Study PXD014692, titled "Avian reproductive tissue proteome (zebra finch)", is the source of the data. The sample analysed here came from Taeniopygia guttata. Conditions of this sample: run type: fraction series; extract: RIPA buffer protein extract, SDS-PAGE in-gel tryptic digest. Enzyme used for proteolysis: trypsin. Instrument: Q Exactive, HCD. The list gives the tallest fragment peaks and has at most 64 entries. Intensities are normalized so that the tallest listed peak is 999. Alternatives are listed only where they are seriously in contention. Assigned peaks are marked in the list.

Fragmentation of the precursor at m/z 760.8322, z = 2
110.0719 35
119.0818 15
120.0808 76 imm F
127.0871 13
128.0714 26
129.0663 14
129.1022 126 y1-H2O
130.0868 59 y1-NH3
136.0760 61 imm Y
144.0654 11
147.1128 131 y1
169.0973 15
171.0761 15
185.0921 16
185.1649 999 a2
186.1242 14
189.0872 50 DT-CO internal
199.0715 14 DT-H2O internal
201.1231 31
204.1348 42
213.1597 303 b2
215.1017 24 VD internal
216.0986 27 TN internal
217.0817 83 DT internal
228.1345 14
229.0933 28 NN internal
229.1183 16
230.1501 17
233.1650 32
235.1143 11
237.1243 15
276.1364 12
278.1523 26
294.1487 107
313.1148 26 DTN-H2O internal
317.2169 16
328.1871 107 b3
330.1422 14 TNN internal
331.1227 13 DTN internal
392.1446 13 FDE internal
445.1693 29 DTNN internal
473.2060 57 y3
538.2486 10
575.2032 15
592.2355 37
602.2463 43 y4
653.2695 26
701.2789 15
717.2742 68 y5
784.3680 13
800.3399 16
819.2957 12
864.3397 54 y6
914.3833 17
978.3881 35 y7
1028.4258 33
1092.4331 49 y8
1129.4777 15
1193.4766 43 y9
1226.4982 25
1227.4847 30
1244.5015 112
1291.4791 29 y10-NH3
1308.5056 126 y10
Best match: LVDTNNFDEYM(+31.99)K
Certainty: tentative
Also possible: none close